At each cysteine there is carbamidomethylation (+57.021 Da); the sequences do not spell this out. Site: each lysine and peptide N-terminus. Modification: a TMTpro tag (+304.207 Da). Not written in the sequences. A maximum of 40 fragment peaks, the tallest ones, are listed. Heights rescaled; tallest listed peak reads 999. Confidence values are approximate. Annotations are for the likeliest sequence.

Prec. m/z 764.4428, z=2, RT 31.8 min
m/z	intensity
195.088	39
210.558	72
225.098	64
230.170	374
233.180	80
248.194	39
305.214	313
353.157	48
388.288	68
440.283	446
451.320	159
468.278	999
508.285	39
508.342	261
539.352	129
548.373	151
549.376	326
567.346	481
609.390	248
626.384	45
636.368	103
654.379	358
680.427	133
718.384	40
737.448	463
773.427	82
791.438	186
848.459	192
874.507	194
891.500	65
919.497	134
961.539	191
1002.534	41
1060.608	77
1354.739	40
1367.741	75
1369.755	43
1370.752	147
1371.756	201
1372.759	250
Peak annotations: 451.320: y1 | 508.342: y2 | 609.390: y3 | 680.427: y4 | 737.448: y5 | 874.507: y6 | 961.539: y7 | 1060.608: y8 | 468.278: b1 | 567.346: b2 | 654.379: b3 | 791.438: b4 | 848.459: b5 | 919.497: b6 | 636.368: b3-H2O | 773.427: b4-H2O | 1002.534: b7-H2O | 440.283: a1 | 539.352: a2 | 626.384: a3 | 891.500: a6 | 195.088: int HG | 225.098: int SH | 353.157: int SHGA | 305.214: whole tag
ID: YVSHGATGK (0.99)
Mods: only the fixed ones; Theoretical neutral mass: 1526.8702 Da; Share of listed intensity explained: 74%; Backbone bonds with an ion: 8 of 8; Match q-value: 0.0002; Species: Rattus norvegicus; Precursor neutral mass: 1526.871 Da; Residues the ladder does not order: none

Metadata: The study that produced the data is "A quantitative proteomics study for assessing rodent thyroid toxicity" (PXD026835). The material is from Rattus norvegicus. Proteins were subjected to digestion with trypsin. Mass spectrometer Q Exactive HF, fragmentation HCD.